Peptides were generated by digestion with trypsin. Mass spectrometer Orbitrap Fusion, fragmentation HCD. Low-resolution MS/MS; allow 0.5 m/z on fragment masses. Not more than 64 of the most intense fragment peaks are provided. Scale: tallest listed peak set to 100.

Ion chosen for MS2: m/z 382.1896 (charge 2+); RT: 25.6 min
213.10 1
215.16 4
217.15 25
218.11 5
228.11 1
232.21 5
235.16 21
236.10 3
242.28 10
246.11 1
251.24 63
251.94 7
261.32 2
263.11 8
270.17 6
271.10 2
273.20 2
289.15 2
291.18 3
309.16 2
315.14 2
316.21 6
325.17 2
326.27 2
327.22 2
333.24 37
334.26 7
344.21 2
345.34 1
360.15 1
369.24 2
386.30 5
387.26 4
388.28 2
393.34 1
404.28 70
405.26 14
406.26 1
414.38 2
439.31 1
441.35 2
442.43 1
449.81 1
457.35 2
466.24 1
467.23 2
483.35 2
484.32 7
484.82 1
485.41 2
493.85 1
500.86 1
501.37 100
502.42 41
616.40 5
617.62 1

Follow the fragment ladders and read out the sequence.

A neutral mass of 762.365 Da follows from the precursor at m/z 382.1896 with charge 2+.

From a start of water plus a proton (19.018), the y ions read from the C-terminal end:
y2 232.21: +213.19 = a gap (could be G + R, or N + V, in either order)
y3 333.24: +101.03 = T
y4 404.28: +71.04 = A
y5 501.37: +97.09 = P
y6 616.40: +115.03 = D
Between the last y ion and the whole peptide (MH+): 146.97 = F

So far the sequence reads FDPAT<gap 213.19>, with masses in place of the unread parts.

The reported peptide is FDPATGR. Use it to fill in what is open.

213.19 Da is GR, whose residues add up to 213.123.
Total: 762.366 Da calculated, 762.365 Da from the precursor.

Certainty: 95%
Peak assignments:
- 215.16: y(2)-NH3
- 232.21: y(2)
- 235.16: a(2)
- 242.28: y(5)-H2O 2+
- 251.24: y(5) 2+
- 263.11: b(2)
- 316.21: y(3)-NH3
- 333.24: y(3)
- 386.30: y(4)-H2O
- 404.28: y(4)
- 405.26: y(4) isotope
- 483.35: y(5)-H2O
- 484.32: y(5)-NH3
- 501.37: y(5)
- 502.42: y(5) isotope
- 616.40: y(6)